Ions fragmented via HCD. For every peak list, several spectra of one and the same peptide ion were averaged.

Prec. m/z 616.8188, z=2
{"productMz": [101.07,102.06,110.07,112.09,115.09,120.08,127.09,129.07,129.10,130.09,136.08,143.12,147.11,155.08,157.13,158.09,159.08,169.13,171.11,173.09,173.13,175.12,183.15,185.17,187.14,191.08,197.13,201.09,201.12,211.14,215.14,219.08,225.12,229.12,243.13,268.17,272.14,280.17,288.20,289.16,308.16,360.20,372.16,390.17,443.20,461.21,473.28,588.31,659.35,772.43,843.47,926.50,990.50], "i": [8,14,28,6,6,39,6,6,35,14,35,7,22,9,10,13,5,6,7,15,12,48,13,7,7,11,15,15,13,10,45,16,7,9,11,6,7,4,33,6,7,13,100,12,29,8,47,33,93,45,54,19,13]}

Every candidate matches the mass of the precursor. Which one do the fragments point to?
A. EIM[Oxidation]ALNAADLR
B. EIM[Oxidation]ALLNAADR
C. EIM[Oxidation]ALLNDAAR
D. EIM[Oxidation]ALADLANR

Answer D: EIM[Oxidation]ALADLANR. Matched ions (b and y): 9 for A, 8 for B, 8 for C and 12 for D.

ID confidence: 99%
Peaks accounted for: y1 (175.12), y2 (289.16), y3 (360.20), y4 (473.28), y5 (588.31), y6 (659.35), y7 (772.43), y8 (843.47), y9 (990.50), b2 (243.13), b3 (390.17), b4 (461.21), y1-NH3 (158.09), y2-NH3 (272.14), y9-CH4SO (926.50), b2-H2O (225.12), b3-H2O (372.16), b4-H2O (443.20), a1 (102.06), a2 (215.14), int. M[Oxidation]A-CO (191.08), int. DL-CO (201.12), int. M[Oxidation]A (219.08), int. DL (229.12), immonium R-NH3 (112.09)